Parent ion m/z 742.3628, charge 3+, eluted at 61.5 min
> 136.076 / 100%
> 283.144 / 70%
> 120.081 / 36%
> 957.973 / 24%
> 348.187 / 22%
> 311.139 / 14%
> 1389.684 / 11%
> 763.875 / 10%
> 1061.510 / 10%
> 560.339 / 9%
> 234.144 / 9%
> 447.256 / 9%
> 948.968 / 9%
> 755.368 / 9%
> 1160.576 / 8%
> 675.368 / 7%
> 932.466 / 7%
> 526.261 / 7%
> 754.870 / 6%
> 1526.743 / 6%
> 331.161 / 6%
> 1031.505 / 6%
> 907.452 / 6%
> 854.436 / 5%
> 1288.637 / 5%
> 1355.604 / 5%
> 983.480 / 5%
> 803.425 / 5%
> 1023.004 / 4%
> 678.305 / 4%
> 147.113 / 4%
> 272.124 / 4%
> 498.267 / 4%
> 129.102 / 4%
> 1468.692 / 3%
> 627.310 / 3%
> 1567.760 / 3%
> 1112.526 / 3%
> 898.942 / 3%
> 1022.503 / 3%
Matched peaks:
147.113  y1 +K
234.144  y2 +S
348.187  y3 +N
447.256  y4 +V
560.339  y5 +L
675.368  y6 +D
803.425  y7 +Q
932.466  y8 +E
1061.510  y9 +E
1160.576  y10 +V
1288.637  y11 +Q
1389.684  y12 +T
1526.743  y13 +H
763.875  y13^2
907.452  y16^2 +STV
957.973  y17^2 +T
1031.505  y18^2 +F
311.139  b2 +YF
129.102  y1-18
331.161  y3-17
754.870  y13-18^2
755.368  y13-17^2
898.942  y16-17^2
948.968  y17-18^2
1022.503  y18-18^2
283.144  a2
120.081  immonium F
136.076  immonium Y
1023.004  y18-18^2 M+1
Assignment: YFTSTVHTQVEEQDLVNSK (confidence 0.99)
Mods: none
Formula: C97H149N25O35
Calculated monoisotopic mass: 2224.0648 Da
Precursor mass error: +0.8 ppm
Bonds covered: 16 of 18
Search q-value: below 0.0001
Source protein: Serine/arginine repetitive matrix protein 1-like (LOC113503657, A0A7E5WMZ1)
Protein positions: 605-623

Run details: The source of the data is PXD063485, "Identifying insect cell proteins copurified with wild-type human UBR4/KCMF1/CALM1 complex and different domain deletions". The biological source of the sample is Trichoplusia ni. Experimental condition: strain: High Five cells; material: purified recombinant human UBR4/KCMF1/CALM1 complex with copurified insect proteins; extract: HisTrap affinity and size-exclusion purification. The protease here was trypsin. The peptide ions were fragmented by HCD; the mass spectrometer was Orbitrap Exploris 480.